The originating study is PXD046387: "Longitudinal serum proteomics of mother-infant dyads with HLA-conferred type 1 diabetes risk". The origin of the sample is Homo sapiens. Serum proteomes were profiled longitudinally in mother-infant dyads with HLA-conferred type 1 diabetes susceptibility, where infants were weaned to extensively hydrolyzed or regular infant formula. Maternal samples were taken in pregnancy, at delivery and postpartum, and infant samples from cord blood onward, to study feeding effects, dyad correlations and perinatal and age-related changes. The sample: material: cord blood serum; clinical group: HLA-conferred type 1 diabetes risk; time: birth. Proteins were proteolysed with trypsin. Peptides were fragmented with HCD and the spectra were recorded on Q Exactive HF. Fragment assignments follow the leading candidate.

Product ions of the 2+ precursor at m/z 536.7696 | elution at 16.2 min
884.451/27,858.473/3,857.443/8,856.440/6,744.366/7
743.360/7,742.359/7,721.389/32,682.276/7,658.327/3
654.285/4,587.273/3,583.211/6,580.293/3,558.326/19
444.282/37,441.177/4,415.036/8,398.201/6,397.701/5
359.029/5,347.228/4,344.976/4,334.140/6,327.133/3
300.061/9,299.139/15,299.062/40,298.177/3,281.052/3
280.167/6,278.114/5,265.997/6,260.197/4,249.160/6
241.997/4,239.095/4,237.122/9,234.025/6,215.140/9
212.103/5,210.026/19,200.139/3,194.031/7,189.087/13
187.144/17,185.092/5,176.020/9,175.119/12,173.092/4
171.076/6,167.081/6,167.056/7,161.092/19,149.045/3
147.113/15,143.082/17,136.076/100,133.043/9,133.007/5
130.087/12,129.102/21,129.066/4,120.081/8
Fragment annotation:
- y1-H2O, 129.102
- y1-NH3, 130.087
- immonium Y, 136.076
- y1, 147.113
- a2, 161.092
- PS-H2O internal, 167.081
- b2-H2O, 171.076
- PS internal, 185.092
- b2, 189.087
- NP internal, 212.103
- y2, 260.197
- YN internal, 278.114
- PSL-H2O internal, 280.167
- PSL internal, 298.177
- YY-CO internal, 299.139
- YY internal, 327.133
- b3-H2O, 334.140
- y3, 347.228
- YYN internal, 441.177
- y4, 444.282
- y5, 558.326
- y6, 721.389
- y7, 884.451
Best candidate: STYYNPSLK
Match confidence: 99%
Mods: none
Theoretical neutral mass: 1071.5237 Da
Error: +0.9 ppm
Share of listed intensity explained: 55%
Cleavages seen: 7 of 8
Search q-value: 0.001
Termini: one end was not made by the enzyme
Order not fixed by the main ion series: S1-T2